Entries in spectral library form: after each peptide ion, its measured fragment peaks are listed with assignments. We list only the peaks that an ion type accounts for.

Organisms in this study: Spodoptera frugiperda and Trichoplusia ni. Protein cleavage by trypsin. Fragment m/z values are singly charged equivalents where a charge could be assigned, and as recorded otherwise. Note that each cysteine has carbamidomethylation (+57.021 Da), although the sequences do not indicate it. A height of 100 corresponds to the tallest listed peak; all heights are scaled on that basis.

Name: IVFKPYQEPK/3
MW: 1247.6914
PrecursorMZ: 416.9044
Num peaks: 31
120.081 7 imm. F
129.103 54 y1-H2O+
147.113 2 y1+
185.165 19 a2+
209.093 1 int EP-H2O
213.160 3 b2+
219.150 7 int VF-CO
226.155 3 y2-H2O+
227.103 2 int EP
233.129 3 int PY-CO
244.166 14 y2+
247.145 2 int VF
258.109 3 int QE
261.124 3 int PY
276.171 10 int FK
292.129 1 int YQ
355.199 6 y3-H2O+
373.211 2 y3+
389.182 11 int PYQ
421.172 2 int YQE
483.258 1 y4-H2O+
484.241 3 y4-NH3+
501.269 5 y4+
518.224 23 int PYQE
518.777 1 y8++
664.331 7 y5+
761.384 100 y6+
872.454 4 y7-NH3+
889.479 19 y7+
1036.541 2 y8+
1135.613 2 y9+
Estimated confidence: 99%

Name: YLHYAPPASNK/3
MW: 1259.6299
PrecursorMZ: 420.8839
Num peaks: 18
129.103 40 y1-H2O+
130.086 6 y1-NH3+
136.076 88 imm. Y
147.113 7 y1+
169.097 8 int AP
256.132 8 int PAS
261.157 9 y2+
301.130 11 int HY
348.189 28 y3+
370.172 6 int PASN
373.187 7 b6++
396.203 7 b3-H2O+
414.212 69 b3+
419.225 33 y4+
516.278 100 y5+
577.276 11 b4+
613.332 11 y6+
648.316 52 b5+
Estimated confidence: 99%

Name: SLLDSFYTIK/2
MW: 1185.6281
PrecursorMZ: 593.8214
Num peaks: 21
120.081 1 imm. F
130.086 2 y1-NH3+
136.076 1 imm. Y
147.113 5 y1+
173.129 100 a2+
201.124 40 b2+
215.138 1 int TI
229.119 5 int LD
260.196 4 y2+
314.208 2 b3+
316.152 3 int LDS
332.125 3 int DSF-H2O
350.136 2 int DSF
361.245 10 y3+
499.223 1 int SFYT
513.197 1 int DSFY
524.308 10 y4+
671.378 6 y5+
758.408 33 y6+
873.437 64 y7+
986.521 78 y8+
Estimated confidence: 99%

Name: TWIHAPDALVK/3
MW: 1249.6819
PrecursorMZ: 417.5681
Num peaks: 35
129.103 15 y1-H2O+
130.087 18 y1-NH3+
147.113 28 y1+
159.092 11 imm. W
181.108 6 int HA-CO
209.104 22 int HA
213.088 5 int PD
223.156 9 int IH-CO
246.181 17 y2+
251.151 37 int IH
284.124 25 int APD
288.135 20 b2+
300.156 6 int DAL
321.695 15 y6++
322.189 22 int IHA
355.163 5 int APDA
359.266 6 y3+
397.209 27 int PDAL
421.184 3 int HAPD
430.303 18 y4+
437.230 15 int WIH
496.279 12 int PDALV
508.268 6 int WIHA
510.283 4 a4+
538.279 16 b4+
545.331 11 y5+
609.316 10 b5+
642.383 70 y6+
713.420 67 y7+
821.401 3 b7+
850.479 100 y8+
892.434 8 b8+
963.563 16 y9+
1132.617 10 y10-NH3+
1149.641 3 y10+
Estimated confidence: 99%

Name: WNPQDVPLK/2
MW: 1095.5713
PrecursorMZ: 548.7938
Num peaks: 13
129.102 4 y1-H2O+
147.112 4 y1+
159.092 30 imm. W
211.145 3 int PL
284.103 38 b2-NH3+
301.129 8 b2+
341.147 10 int PQD
357.250 22 y3+
440.217 13 int PQDV
456.319 9 y4+
571.345 3 y5+
699.406 3 y6+
796.457 100 y7+
Estimated confidence: 99%